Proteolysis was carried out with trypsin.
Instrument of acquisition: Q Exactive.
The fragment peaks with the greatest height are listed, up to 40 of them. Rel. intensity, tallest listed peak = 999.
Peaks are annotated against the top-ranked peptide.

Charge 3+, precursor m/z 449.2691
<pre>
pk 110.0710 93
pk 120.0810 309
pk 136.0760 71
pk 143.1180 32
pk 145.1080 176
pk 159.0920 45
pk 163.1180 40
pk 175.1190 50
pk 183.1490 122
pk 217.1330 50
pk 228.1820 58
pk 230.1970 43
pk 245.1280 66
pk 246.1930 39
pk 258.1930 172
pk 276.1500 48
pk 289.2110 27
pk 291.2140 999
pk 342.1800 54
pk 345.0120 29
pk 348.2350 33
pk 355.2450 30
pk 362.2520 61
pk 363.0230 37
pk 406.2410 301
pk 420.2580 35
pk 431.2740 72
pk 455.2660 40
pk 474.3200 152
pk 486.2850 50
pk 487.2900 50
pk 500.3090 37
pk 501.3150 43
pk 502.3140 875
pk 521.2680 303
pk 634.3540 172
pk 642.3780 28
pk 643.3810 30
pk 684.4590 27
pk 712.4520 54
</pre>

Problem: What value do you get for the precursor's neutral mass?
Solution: That works out to 1344.785 Da: (m/z − 1.00728) × 3.

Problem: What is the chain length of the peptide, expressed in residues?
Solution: 9 residues.

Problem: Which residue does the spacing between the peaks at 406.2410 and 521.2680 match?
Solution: It works out to 115.0270, which fits aspartate (D) (residue mass 115.0269).

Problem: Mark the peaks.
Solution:
- 120.0810: Imm-F
- 145.1080: tag ion
- 217.1330: internal PF-CO
- 230.1970: a1
- 245.1280: internal PF
- 258.1930: b1
- 291.2140: y1
- 342.1800: internal PFP
- 355.2450: b2
- 406.2410: y2
- 455.2660: internal PFPI
- 474.3200: a3
- 502.3140: b3
- 521.2680: y3
- 634.3540: y4
- 684.4590: a5
- 712.4520: b5

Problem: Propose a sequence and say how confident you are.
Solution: [+144.1021]-LPFPIIDDK[+144.1021]
Conf.: confident, 99%

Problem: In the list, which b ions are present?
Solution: b1, b2, b3 and b5.